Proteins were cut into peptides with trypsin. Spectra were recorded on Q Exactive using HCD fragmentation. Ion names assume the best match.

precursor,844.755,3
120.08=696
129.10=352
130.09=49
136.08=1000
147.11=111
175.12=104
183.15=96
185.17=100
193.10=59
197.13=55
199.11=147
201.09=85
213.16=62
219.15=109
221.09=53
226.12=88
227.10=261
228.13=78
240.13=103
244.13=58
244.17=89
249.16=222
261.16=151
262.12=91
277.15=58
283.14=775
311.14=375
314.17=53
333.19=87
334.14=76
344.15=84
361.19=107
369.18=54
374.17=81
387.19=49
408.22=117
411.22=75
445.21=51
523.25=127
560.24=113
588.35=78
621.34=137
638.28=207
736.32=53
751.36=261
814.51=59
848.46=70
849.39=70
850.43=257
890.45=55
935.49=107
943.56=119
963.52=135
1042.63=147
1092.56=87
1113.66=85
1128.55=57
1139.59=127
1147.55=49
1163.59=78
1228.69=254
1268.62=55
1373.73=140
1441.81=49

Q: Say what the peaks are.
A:
* 147.11 = y1+
* 261.16 = y2+
* 408.22 = y3+
* 523.25 = y4+
* 638.28 = y5+
* 751.36 = y6+
* 850.43 = y7+
* 963.52 = y8+
* 1092.56 = y9+
* 1163.59 = y10+
* 1373.73 = y12+
* 311.14 = b2+
* 129.10 = y1-H2O+
* 130.09 = y1-NH3+
* 244.13 = y2-NH3+
* 283.14 = a2+
* 185.17 = internal IV-CO
* 193.10 = internal GY-CO
* 199.11 = internal EP-CO
* 201.09 = internal AE
* 213.16 = internal IV
* 221.09 = internal GY
* 227.10 = internal EP
* 249.16 = internal YI-CO
* 262.12 = internal FN
* 277.15 = internal YI
* 314.17 = internal LAE
* 344.15 = internal LDD
* 411.22 = internal EPLA
* 120.08 = immonium F
* 136.08 = immonium Y

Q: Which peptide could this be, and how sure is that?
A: FYIGYEEKEPLAEIVLDDFNK (99%)

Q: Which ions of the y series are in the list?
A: y1, y2, y3, y4, y5, y6, y7, y8, y9, y10 and y12.